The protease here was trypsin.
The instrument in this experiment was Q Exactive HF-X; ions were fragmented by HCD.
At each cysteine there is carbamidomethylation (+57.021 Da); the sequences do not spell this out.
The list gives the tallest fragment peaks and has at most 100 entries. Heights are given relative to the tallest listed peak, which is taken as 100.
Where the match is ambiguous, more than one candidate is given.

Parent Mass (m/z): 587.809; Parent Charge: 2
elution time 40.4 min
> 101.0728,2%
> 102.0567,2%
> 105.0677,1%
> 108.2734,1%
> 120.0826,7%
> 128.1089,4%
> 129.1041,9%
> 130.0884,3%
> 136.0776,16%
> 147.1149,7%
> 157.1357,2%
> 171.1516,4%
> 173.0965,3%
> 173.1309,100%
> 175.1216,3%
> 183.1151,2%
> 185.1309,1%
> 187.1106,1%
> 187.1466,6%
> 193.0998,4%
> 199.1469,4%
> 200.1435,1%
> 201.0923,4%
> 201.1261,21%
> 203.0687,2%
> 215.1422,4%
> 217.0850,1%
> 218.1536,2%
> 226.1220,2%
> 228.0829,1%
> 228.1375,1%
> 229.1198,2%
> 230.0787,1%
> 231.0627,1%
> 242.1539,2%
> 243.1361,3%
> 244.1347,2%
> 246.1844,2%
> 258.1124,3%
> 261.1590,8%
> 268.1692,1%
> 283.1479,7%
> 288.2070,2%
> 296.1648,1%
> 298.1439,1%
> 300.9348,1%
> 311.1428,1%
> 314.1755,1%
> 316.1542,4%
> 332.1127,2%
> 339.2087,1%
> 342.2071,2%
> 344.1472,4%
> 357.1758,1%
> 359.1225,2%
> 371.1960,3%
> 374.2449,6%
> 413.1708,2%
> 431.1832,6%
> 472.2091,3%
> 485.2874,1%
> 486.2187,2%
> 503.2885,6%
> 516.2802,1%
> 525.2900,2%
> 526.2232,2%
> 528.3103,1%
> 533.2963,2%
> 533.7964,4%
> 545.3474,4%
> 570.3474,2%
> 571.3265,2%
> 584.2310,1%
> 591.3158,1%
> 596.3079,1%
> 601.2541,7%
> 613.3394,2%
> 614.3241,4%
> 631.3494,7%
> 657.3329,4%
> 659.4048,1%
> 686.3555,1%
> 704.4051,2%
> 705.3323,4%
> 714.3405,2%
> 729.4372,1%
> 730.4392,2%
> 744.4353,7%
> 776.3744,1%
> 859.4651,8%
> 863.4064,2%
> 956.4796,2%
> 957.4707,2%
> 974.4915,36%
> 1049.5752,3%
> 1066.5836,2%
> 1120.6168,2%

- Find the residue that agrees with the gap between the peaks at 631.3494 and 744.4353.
  The gap comes to 113.0859. The residue that fits is leucine or isoleucine (L/I), residue mass 113.0841.

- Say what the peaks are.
  147.1149 [y1] | 261.1590 [y2] | 374.2449 [y3] | 503.2885 [y4] | 631.3494 [y5] | 744.4353 [y6] | 859.4651 [y7] | 974.4915 [y8] | 201.1261 [b2] | 316.1542 [b3] | 431.1832 [b4] | 129.1041 [y1-H2O] | 130.0884 [y1-NH3] | 244.1347 [y2-NH3] | 613.3394 [y5-H2O] | 614.3241 [y5-NH3] | 956.4796 [y8-H2O] | 957.4707 [y8-NH3] | 183.1151 [b2-H2O] | 298.1439 [b3-H2O] | 413.1708 [b4-H2O] | 173.1309 [a2] | 200.1435 [int(LN-CO)] | 203.0687 [int(DD-CO)] | 215.1422 [int(EL-CO)] | 228.1375 [int(LN)] | 229.1198 [int(ID)] | 231.0627 [int(DD)] | 242.1539 [int(IQ)] | 243.1361 [int(EL)] | 258.1124 [int(QE)] | 344.1472 [int(IDD)] | 371.1960 [int(IQE)] | 472.2091 [int(DDIQ)] | 101.0728 [imm Q] | 102.0567 [imm E]

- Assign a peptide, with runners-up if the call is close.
  SIDDIQELNK
P(correct): 99%

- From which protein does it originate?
  Helix-turn-helix transcriptional regulator (CKN69_05805, A0A2R8A313, Carnobacterium divergens), residues 177 to 186.

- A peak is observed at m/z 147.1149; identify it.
  For m/z 147.1149, the assignment is y1: the last residue (K), charge 1+.

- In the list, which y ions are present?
  y1, y2, y3, y4, y5, y6, y7 and y8.